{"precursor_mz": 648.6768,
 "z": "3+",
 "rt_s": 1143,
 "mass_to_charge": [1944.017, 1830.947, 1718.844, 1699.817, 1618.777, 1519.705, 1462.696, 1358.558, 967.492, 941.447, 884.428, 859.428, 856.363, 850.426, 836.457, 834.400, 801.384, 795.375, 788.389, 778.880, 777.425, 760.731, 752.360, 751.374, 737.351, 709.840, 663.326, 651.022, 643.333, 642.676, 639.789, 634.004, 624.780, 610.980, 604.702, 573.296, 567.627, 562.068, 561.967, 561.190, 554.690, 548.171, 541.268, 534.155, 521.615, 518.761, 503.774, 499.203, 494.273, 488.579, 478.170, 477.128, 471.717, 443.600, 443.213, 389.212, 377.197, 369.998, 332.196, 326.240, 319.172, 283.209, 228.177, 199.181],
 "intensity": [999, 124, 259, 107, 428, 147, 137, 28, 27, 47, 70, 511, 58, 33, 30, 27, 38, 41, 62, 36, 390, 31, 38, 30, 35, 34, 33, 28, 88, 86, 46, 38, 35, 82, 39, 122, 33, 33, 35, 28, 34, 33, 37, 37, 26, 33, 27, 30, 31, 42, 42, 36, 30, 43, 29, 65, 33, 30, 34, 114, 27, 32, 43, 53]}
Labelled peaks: y3+ 332.20, y6+ 777.43, y6++ 389.21, y12++ 663.33, y13+ 1462.70, y14+ 1519.71, y15+ 1618.78, y16++ 859.43, y17+ 1830.95, y17+++ 610.98, b3+ 326.24, y15-NH3++ 801.38, y16-H2O+ 1699.82, y16-H2O++ 850.43, a2+ 199.18, precursor-H2O+++ 642.68, precursor+ 1944.02
Possible peptides: {"IIVVGHTDTSGSPK[Carbamidomethyl]YNAK": "doubtful"}
Precursor neutral mass: 1943.009 Da

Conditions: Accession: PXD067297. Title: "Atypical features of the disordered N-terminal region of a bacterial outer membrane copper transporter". Species sampled: Caulobacter vibrioides NA1000. Sample conditions: strain: NA1000; medium: PYE. Digestion protease: trypsin. Acquisition instrument: timsTOF Pro.